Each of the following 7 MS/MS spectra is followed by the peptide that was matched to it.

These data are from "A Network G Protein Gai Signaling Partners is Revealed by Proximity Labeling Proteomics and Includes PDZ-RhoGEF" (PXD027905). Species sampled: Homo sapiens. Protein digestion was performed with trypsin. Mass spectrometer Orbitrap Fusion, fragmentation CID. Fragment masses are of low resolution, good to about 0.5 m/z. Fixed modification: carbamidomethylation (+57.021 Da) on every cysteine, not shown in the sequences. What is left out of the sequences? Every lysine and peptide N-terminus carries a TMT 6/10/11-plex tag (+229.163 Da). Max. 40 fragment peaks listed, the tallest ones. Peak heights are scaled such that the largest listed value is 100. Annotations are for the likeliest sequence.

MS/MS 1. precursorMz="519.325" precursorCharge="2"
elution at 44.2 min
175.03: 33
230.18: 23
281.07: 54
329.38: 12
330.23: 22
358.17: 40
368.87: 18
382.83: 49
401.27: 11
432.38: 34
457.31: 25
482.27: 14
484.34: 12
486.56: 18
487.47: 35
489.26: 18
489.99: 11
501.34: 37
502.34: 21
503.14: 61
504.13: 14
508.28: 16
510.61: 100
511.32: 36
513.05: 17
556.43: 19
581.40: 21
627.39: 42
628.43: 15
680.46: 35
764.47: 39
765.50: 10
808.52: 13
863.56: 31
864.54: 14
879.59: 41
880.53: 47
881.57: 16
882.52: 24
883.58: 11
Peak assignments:
175.03  y1
482.27  y4
581.40  y5
680.46  y6
358.17  b1
457.31  b2
556.43  b3
627.39  b4
764.47  b5
382.83  b5(2+)
863.56  b6
432.38  b6(2+)
330.23  a1
510.61  prec-H2O(2+)
628.43  b4 M+1
765.50  b5 M+1
864.54  b6 M+1
Top hit: QVVAHVR (confidence 99%)
PTMs: only the fixed ones; Chemical formula: C43[13C]4H81N14[15N]O11; Calculated mass: 1036.6345 Da; Intensity explained: 49%; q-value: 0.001; From protein: Protein PML (PML, P29590); Taxon: Homo sapiens; Observed mass: 1036.635 Da; Order not fixed by the main ion series: none

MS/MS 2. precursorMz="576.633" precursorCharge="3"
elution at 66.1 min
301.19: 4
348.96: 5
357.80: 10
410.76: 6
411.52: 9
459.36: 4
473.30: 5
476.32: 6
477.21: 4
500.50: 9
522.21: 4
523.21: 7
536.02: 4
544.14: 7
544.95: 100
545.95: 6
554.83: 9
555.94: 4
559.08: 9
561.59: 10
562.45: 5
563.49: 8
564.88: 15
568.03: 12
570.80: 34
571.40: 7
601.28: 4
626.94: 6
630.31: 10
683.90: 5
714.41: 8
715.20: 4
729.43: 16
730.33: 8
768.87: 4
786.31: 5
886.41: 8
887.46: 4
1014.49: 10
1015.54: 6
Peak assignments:
1014.49  y9
554.83  b10-H2O(2+)
301.19  a1
357.80  b6(2+) or y10(3+)
570.80  prec-H2O(3+)
1015.54  y9 M+1
Top hit: VGPSSGDAPEPSSRR (confidence 90%)
PTMs: only the fixed ones; Chemical formula: C68[13C]4H119N22[15N]O26; Calculated mass: 1726.8801 Da; Intensity explained: 18%; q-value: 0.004; From protein: Leucine zipper protein 1 (LUZP1, Q86V48); Taxon: Homo sapiens; Observed mass: 1726.877 Da; Order not fixed by the main ion series: V1-G6, D7-R15

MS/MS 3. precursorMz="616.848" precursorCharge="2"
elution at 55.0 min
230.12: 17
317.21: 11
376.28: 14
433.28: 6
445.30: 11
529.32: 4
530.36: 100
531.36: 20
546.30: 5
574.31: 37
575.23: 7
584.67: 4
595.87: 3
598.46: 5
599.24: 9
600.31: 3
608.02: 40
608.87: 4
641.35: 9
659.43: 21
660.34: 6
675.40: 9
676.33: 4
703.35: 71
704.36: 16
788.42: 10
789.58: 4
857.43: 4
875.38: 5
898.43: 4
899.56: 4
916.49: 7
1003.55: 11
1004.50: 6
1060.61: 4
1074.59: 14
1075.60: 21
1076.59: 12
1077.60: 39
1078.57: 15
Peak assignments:
376.28  y1
433.28  y2
530.36  y3
659.43  y4
788.42  y5
916.49  y6
317.21  b1
445.30  b2
574.31  b3
703.35  b4
857.43  b6
641.35  y4-H2O
898.43  y6-H2O
899.56  y6-NH3
546.30  a3
675.40  a4
608.02  prec-H2O(2+)
531.36  y3 M+1
575.23  b3 M+1
660.34  y4 M+1
704.36  b4 M+1
789.58  y5 M+1
Top hit: SQEEPGK (confidence 99%)
PTMs: only the fixed ones; Chemical formula: C47[13C]8H91N11[15N]2O18; Calculated mass: 1231.6814 Da; Intensity explained: 70%; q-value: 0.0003; Observed mass: 1231.681 Da; Order not fixed by the main ion series: none

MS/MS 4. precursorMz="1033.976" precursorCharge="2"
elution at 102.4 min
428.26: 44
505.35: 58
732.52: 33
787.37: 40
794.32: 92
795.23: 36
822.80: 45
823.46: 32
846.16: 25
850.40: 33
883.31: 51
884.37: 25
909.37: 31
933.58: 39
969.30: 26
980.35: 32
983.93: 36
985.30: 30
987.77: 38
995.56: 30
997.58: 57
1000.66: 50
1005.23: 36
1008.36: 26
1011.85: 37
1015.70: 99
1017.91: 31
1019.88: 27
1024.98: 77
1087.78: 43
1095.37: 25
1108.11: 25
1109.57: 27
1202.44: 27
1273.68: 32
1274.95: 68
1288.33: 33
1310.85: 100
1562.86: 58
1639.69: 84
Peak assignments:
505.35  y4
794.32  y7
909.37  y8
980.35  y9
1095.37  y10
1639.69  y15
428.26  b2
1087.78  b8
1273.68  b10
1562.86  b13
1024.98  prec-H2O(2+)
795.23  y7 M+1
Top hit: VVPGQFDDADSSDSENR (confidence 90%)
PTMs: only the fixed ones; Chemical formula: C82[13C]4H132N23[15N]O35; Calculated mass: 2065.9391 Da; Intensity explained: 35%; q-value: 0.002; From protein: Serine/threonine-protein kinase RIO1 (RIOK1, Q9BRS2); Taxon: Homo sapiens; Observed mass: 2065.937 Da; Order not fixed by the main ion series: V1-V2, P3-D7, S11-D13, S14-R17

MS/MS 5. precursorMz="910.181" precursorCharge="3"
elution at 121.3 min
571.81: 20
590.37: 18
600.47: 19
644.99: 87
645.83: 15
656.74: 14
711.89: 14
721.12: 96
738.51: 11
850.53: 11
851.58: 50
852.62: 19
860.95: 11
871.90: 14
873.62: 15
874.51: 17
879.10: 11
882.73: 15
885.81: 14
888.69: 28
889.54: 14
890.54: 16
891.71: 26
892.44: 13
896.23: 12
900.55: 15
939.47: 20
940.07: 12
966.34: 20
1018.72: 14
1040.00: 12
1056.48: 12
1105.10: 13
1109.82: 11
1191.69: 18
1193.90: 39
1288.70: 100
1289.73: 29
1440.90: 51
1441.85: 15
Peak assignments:
1191.69  y13
1288.70  y14
644.99  y14(2+)
939.47  y20(2+)
1193.90  y25(2+)
738.51  b5
851.58  b6
571.81  b9(2+)
600.47  b10(2+)
1440.90  b12
721.12  b12(2+)
892.44  y10-NH3
852.62  b6 M+1
1289.73  y14 M+1
1441.85  b12 M+1
Top hit: LPGQLLPGHGLQPPQGPPGGQAGGLR (confidence 90%)
PTMs: only the fixed ones; Chemical formula: C119[13C]4H199N36[15N]O33; Calculated mass: 2727.5136 Da; Intensity explained: 61%; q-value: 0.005; From protein: Histone-lysine N-methyltransferase 2D (KMT2D, O14686); Taxon: Homo sapiens; Observed mass: 2727.521 Da; Order not fixed by the main ion series: P2-L5, P7-H9, L11-Q12, P14-R26

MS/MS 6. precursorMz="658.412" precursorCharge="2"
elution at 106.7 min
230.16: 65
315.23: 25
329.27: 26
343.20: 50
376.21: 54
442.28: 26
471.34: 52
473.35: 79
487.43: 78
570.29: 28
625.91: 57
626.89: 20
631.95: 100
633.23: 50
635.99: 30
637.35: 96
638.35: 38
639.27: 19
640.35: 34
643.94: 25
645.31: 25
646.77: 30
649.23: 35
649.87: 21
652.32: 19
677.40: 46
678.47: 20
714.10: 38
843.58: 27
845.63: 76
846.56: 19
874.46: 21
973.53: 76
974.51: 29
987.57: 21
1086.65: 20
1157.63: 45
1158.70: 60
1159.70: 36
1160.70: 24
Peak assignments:
376.21  y1
473.35  y2
633.23  y3
874.46  y5
987.57  y6
329.27  b1
442.28  b2
570.29  b3
843.58  b5
649.23  prec-H2O(2+)
Top hit: VLQICPK (confidence 99%)
PTMs: only the fixed ones; Chemical formula: C54[13C]8H108N12[15N]2O14S; Calculated mass: 1314.8099 Da; Intensity explained: 22%; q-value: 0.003; From protein: Voltage-gated delayed rectifier potassium channel KCNH1 (KCNH1, O95259); Taxon: Homo sapiens; Observed mass: 1314.809 Da; Order not fixed by the main ion series: none

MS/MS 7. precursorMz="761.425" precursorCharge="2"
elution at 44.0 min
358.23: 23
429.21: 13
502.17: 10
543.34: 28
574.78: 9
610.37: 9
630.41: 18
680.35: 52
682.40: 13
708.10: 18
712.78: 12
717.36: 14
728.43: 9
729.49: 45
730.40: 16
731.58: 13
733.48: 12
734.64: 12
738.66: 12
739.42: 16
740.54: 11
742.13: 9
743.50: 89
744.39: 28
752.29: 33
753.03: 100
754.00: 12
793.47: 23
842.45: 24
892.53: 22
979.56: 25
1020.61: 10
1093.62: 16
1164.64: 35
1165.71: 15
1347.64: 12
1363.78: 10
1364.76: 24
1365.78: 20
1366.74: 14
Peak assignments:
502.17  y4
630.41  y5
729.49  y6
842.45  y7
979.56  y8
1093.62  y9
1164.64  y10
358.23  b1
429.21  b2
543.34  b3
680.35  b4
793.47  b5
892.53  b6
1020.61  b7
610.37  b9(2+)
1347.64  b10
752.29  prec-H2O(2+)
730.40  y6 M+1
1165.71  y10 M+1
Top hit: QANHIVQQAQR (confidence 99%)
PTMs: only the fixed ones; Chemical formula: C61[13C]4H109N22[15N]O19; Calculated mass: 1520.8375 Da; Intensity explained: 48%; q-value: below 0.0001; From protein: Pleckstrin homology-like domain family B member 2 (PHLDB2, Q86SQ0); Taxon: Homo sapiens; Observed mass: 1520.835 Da; Order not fixed by the main ion series: Q8-A9